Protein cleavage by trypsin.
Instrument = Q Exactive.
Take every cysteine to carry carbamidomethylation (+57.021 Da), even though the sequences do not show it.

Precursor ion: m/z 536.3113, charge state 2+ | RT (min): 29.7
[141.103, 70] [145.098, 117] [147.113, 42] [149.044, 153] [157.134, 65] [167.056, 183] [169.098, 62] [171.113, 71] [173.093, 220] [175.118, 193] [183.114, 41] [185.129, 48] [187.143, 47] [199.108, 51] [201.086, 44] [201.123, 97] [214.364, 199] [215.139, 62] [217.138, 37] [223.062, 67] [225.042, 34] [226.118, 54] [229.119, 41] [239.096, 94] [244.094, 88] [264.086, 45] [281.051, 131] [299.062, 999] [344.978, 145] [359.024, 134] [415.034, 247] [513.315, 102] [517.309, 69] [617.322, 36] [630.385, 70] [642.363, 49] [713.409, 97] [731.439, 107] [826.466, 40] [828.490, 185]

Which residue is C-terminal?
Arginine, i.e. R.

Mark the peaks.
175.118: y1 | 517.309: y4 | 630.385: y5 | 731.439: y6 | 828.490: y7 | 173.093: b2 | 226.118: b3-18 | 145.098: a2

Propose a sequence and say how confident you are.
TAAPTLQTIR [secure, 99%]

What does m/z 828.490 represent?
What appears at m/z 828.490 is y7, namely the last 7 residues (PTLQTIR), charge 1+.